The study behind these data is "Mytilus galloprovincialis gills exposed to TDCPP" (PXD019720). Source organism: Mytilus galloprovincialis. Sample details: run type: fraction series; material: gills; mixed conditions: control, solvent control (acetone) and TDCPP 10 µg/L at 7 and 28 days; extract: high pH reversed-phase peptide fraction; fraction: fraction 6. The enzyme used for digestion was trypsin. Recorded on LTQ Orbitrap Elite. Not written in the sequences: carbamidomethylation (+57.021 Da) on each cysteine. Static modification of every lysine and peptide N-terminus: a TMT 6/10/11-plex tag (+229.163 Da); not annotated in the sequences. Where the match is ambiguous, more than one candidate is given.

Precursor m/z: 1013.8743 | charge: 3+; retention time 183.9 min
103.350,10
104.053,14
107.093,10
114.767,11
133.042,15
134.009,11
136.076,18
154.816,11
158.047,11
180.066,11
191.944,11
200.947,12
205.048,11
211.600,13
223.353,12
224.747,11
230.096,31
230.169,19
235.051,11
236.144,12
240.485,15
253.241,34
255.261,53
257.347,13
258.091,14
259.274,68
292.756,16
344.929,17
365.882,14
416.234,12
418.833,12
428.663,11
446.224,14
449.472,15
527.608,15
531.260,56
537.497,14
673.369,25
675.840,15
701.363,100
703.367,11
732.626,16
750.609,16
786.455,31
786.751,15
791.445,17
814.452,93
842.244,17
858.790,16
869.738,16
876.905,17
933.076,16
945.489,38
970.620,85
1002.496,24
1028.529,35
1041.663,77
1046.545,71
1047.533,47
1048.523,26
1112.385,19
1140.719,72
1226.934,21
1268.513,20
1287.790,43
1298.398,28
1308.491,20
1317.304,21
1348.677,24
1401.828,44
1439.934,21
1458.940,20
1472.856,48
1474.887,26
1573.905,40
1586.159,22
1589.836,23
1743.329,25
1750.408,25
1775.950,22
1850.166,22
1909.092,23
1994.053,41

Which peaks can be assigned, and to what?
imm(M): 104.053
imm(C(cam)): 133.042
imm(Y): 136.076
int(PC-CO): 230.096
cleaved tag: 230.169
int(PC): 258.091
b_2+: 416.234
b_3+: 531.260
a_5+: 673.369
b_5+: 701.363
a_6+: 786.455
b_6+: 814.452
b_7+: 945.489
y_6+: 970.620
b_8-H2O+: 1028.529
y_7+: 1041.663
b_8+: 1046.545
y_8+: 1140.719
y_9+: 1287.790
y_10+: 1401.828
y_11+: 1472.856
y_12+: 1573.905
y_15+: 1994.053

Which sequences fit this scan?
ADN[Deamidated]GLLMTPCYTANFVAPEVLKR
Assignment confidence: 0.99

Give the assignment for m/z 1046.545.
The signal at m/z 1046.545 is annotated b_8+: the first 8 residues (ADNGLLMT), charge 1+.

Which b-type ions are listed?
b2, b3, b5, b6, b7 and b8.

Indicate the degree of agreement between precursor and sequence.
m/z calculated: 1013.8731. Resulting error: +1.2 ppm.

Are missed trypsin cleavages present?
1; cleavage was missed after K22.